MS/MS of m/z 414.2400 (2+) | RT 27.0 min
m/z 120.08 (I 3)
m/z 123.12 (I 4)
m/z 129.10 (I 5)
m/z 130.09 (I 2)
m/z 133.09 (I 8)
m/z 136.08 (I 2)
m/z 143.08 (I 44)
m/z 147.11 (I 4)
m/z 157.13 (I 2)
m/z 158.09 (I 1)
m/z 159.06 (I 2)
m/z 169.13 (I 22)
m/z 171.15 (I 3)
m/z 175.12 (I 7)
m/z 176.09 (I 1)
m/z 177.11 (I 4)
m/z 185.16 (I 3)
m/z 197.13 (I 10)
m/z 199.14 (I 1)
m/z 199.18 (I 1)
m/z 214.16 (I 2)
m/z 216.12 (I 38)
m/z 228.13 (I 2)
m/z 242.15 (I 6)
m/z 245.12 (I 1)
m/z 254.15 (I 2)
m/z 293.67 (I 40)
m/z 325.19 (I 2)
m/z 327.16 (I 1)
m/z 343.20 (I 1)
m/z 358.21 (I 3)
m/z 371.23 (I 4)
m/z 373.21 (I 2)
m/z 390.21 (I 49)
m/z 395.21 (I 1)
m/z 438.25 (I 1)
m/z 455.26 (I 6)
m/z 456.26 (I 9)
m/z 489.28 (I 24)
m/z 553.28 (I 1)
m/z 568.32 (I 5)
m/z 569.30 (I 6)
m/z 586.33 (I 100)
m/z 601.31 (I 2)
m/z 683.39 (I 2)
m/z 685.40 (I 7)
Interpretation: [Carbamyl]-VVPVGASR, 0.99
Modified residues: carbamylation on the N-terminus
Molecular formula: C35H62N12O11
Monoisotopic mass: 826.4661 Da
Mass error: -0.8 ppm
Explained intensity: 74%
Cleavages seen: 5 of 7
Order taken from the database: G5-S7
Fragment annotation:
ion	m/z
y_1	175.12
y_4	390.21
y_5	489.28
y_6	586.33
y_6 2+	293.67
y_7	685.40
y_7 2+	343.20
b_1	143.08
b_2	242.15
y_1-NH3	158.09
y_2-NH3	245.12
y_6-H2O	568.32
y_6-NH3	569.30
a_2	214.16
internal VP-CO	169.13
internal VP	197.13
internal VGA	228.13
internal PVG	254.15
internal PVGA	325.19

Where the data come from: This one is from Homo sapiens. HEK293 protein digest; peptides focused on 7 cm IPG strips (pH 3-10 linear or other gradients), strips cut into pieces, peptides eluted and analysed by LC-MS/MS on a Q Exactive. Sample conditions: run type: fraction series; strain: HEK293; material: cells; dose: 1 mg peptide; fraction: 04. Cleavage enzyme: trypsin. These are HCD spectra.